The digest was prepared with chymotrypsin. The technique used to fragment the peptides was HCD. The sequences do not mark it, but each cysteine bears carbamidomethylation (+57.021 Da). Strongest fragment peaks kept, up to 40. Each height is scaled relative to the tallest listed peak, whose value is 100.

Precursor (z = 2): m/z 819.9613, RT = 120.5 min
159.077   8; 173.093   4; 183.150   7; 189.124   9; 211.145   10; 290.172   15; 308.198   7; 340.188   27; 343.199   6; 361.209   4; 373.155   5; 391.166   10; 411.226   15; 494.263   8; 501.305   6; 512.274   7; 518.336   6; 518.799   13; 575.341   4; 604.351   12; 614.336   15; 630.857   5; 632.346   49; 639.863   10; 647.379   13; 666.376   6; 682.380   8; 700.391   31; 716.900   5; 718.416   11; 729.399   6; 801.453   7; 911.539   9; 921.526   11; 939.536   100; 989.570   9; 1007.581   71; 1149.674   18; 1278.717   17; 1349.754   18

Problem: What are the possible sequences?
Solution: KITGTMPPLPLEATGL
Est. probability: 99%

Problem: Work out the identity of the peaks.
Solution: {"int(TG)": 159.077, "int(AT)": 173.093, "int(PL-CO)": 183.150, "y2": 189.124, "int(PL)": 211.145, "y3": 290.172, "int(PPL)": 308.198, "int(PLE)": 340.188, "y4-H2O": 343.199, "y4": 361.209, "int(TGTM)": 391.166, "int(PLEA)": 411.226, "b5": 501.305, "int(PLEAT)": 512.274, "int(PPLPL)": 518.336, "b10^2": 518.799, "b11^2": 575.341, "a6": 604.351, "b6-H2O": 614.336, "b12-H2O^2": 630.857, "b6": 632.346, "b12^2": 639.863, "int(PPLPLE)": 647.379, "b13-H2O^2": 666.376, "y7-H2O": 682.380, "y7": 700.391, "b14-H2O^2": 716.900, "b7": 729.399, "a9": 911.539, "b9-H2O": 921.526, "b9": 939.536, "y10-H2O": 989.570, "y10": 1007.581, "b11": 1149.674, "b12": 1278.717, "b13": 1349.754}